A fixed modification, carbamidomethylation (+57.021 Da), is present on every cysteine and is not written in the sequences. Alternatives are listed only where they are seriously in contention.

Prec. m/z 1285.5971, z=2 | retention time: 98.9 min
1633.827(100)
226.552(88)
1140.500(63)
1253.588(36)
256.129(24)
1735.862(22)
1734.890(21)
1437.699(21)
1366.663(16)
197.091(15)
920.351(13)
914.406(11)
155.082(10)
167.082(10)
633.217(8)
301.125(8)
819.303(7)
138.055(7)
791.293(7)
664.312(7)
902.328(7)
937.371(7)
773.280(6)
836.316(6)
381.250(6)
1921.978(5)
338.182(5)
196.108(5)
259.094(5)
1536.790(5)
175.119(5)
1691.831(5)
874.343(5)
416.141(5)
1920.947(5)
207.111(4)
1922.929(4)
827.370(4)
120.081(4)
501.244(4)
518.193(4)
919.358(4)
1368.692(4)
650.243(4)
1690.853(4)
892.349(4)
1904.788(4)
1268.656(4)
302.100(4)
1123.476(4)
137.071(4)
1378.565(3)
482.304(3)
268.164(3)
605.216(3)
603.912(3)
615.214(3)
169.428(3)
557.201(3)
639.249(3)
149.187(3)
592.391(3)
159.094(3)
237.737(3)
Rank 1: SFDGENWTPVAILPESYYYYR (0.99)
Elemental formula: C122H164N26O36
Calculated mass: 2569.1802 Da
Bonds covered: 14 of 20
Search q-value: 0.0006
Taxon: Fervidobacterium changbaicum
Observed mass: 2569.180 Da
What each peak is: 1633.827 -> y13, 1140.500 -> y8, 1253.588 -> y9, 1734.890 -> y14, 1437.699 -> y11, 1366.663 -> y10, 920.351 -> b8-17, 914.406 -> y6, 633.217 -> b6-17, 819.303 -> b7-17, 664.312 -> y4, 937.371 -> b8, 836.316 -> b7, 381.250 -> internal-PVAI, 338.182 -> y2, 1536.790 -> y12, 175.119 -> y1, 416.141 -> internal-DGEN, 1920.947 -> y15, 207.111 -> a2, 827.370 -> y5, 120.081 -> F immonium, 501.244 -> y3, 518.193 -> b5-18, 919.358 -> b8-18, 650.243 -> b6, 302.100 -> internal-DGE, 1123.476 -> y8-17, 268.164 -> internal-PVA, 159.094 -> W immonium

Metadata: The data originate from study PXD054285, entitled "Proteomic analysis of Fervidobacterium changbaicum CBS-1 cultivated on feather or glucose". Organism: Fervidobacterium changbaicum. Conditions of this sample: strain: CBS-1; genome: CP026721. Enzyme: trypsin. Measurements were performed with Orbitrap Exploris 480 as the instrument.